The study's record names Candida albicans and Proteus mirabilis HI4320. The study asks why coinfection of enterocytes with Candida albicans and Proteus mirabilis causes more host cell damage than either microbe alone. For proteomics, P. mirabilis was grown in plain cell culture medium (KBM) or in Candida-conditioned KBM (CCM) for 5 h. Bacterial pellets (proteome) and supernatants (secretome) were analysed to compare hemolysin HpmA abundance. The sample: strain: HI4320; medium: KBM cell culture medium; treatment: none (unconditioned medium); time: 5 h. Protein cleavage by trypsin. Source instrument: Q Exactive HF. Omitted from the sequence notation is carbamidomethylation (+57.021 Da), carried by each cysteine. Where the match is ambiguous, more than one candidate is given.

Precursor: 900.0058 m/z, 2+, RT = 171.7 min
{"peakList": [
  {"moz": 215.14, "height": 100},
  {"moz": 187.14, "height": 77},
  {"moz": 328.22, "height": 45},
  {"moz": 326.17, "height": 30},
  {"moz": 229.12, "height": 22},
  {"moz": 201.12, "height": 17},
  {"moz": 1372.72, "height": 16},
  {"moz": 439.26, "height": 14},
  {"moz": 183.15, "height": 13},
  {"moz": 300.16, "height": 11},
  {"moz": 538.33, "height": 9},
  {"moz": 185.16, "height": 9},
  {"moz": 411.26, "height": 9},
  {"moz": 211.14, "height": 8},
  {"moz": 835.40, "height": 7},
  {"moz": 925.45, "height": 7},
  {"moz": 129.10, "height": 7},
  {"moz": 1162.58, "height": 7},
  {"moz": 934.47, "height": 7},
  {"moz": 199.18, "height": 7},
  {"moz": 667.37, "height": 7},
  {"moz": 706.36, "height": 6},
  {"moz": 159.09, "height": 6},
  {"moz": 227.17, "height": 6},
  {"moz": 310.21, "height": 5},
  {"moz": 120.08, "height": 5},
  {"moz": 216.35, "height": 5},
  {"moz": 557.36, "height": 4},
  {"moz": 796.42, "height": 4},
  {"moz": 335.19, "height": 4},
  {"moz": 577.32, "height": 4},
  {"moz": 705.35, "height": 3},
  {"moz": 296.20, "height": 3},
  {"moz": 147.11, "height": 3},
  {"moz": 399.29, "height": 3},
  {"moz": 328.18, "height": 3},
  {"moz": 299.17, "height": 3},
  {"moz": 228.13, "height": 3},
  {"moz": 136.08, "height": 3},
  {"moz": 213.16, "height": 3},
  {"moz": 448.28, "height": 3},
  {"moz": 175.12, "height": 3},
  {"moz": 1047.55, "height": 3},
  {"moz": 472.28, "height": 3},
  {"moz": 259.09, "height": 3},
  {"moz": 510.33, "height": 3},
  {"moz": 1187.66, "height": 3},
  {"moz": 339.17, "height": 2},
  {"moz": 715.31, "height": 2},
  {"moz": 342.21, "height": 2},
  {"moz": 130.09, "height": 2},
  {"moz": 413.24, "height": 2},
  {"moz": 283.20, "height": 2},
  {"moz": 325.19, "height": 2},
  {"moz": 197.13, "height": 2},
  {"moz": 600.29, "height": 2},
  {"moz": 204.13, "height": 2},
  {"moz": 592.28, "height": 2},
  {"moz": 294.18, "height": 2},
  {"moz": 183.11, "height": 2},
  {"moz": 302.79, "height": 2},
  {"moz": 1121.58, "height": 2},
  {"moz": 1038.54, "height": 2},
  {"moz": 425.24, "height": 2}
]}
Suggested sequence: TILVPIDIVEEELTSK 0.99
PTMs: none
Elemental formula: C81H139N17O28
Calculated monoisotopic mass: 1797.9975 Da
Precursor error: -0.3 ppm
Explained intensity: 79%
Cleavages seen: 12 of 15
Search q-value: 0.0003
Protein match: Universal stress protein (uspG2, B4EX86)
Location: 4-19
Fragment ions:
mz,ion
129.10,y1-H2O
130.09,y1-NH3
147.11,y1
183.15,internal-PI-CO
185.16,internal-LV-CO
187.14,a2
197.13,b2-H2O
199.18,internal-IL-CO
201.12,internal-ID-CO
211.14,internal-PI
213.16,internal-LV
215.14,b2
227.17,internal-IL
229.12,internal-ID
259.09,internal-EE
310.21,b3-H2O
326.17,internal-PID
328.22,b3
335.19,y3
439.26,internal-PIDI
448.28,y4
538.33,internal-PIDIV
577.32,y5
667.37,internal-PIDIVE
706.36,y6
835.40,y7
934.47,y8
1047.55,y9
1162.58,y10
1372.72,y12